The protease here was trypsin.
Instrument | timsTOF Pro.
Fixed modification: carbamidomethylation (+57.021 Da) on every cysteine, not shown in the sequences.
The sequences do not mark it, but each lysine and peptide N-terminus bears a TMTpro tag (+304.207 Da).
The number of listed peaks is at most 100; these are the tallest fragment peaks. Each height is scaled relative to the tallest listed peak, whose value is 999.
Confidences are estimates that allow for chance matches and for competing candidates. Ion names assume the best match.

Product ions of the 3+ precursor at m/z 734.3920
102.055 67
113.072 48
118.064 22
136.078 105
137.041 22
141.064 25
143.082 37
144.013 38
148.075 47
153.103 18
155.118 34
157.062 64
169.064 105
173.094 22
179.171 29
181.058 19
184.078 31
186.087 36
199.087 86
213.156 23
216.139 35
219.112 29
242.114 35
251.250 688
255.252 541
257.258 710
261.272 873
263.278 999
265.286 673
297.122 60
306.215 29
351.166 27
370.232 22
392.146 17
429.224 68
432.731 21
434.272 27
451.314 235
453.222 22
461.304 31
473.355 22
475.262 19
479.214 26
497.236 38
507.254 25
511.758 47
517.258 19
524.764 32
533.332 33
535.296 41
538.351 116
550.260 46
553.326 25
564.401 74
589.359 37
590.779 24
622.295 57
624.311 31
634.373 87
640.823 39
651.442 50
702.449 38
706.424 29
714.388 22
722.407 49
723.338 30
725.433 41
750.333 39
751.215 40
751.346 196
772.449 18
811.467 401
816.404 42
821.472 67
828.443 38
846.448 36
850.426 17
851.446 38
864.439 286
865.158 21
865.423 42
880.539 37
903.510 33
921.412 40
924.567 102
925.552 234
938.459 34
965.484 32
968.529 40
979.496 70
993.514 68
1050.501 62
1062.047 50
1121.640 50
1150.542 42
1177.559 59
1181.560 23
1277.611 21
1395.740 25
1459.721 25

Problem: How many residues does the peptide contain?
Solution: The peptide has 14 residues.

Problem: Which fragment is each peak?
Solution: 451.31 [y1], 564.40 [y2], 811.47 [y4], 924.57 [y5], 622.30 [b3], 751.35 [b4], 864.44 [b5], 1050.50 [b7], 1277.61 [b9], 706.42 [y3-H2O], 517.26 [b2-H2O], 1459.72 [b11-H2O], 102.06 [E immonium]

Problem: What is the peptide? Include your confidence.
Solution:
1. DDSELEGQVISCLK	secure

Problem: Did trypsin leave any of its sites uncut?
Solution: There are none.

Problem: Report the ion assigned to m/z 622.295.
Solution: Ion: b3. m/z: 622.295. Corresponds to the first 3 residues (DDS), charge 1+.